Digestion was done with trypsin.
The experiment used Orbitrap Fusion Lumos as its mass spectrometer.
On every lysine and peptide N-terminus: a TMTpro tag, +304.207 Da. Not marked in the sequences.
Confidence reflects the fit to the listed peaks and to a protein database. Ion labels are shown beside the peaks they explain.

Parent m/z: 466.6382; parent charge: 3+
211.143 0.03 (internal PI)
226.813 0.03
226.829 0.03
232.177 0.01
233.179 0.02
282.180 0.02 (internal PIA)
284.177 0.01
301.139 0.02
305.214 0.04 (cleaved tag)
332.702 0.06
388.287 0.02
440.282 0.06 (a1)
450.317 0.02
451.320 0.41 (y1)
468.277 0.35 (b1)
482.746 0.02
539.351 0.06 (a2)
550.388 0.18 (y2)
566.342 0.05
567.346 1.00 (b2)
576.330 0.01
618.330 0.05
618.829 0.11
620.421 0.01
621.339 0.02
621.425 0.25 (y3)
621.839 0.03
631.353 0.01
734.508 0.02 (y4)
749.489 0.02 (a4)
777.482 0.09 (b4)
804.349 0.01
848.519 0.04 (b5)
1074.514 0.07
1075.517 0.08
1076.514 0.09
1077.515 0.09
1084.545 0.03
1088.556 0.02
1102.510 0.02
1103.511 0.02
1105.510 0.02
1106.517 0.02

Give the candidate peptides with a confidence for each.
1. YVPIAVK	confident

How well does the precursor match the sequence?
The m/z calculates to 466.6386, so the error is -0.8 ppm.